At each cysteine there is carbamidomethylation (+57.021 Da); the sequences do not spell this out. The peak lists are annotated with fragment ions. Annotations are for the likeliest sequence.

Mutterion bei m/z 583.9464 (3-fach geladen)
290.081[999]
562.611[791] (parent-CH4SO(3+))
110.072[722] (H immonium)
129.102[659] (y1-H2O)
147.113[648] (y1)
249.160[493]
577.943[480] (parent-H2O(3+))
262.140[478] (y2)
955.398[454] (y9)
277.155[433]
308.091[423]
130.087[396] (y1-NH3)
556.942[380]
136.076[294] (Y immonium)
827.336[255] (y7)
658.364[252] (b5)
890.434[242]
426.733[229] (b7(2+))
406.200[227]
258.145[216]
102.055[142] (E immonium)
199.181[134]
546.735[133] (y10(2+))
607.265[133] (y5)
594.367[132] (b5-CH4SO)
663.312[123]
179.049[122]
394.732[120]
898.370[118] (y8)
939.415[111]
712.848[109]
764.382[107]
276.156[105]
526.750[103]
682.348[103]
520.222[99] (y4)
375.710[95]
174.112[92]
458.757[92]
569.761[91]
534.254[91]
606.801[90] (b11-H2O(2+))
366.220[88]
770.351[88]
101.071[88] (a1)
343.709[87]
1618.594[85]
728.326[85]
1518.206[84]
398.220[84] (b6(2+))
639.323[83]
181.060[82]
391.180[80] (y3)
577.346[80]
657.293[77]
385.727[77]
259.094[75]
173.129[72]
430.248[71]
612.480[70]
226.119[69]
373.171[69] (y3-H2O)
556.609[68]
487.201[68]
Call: QM[+15.9949]RIIHGAGYSEEDK
Probability correct: 99%
PTMs: oxidation on M2
Formula: C73H116N22O26S
Calculated monoisotopic mass: 1748.8152 Da
Explained intensity: 52%
Backbone bonds with an ion: 9 of 14
Taxon: Homo sapiens
Measured neutral mass: 1748.817 Da
Order not shown by the fragments: Q1-I5, G9-Y10

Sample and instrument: Species: Homo sapiens. Sample conditions: method: Q Exactive, LC-MS/MS. Cleaved with trypsin. Peptides were fragmented with HCD.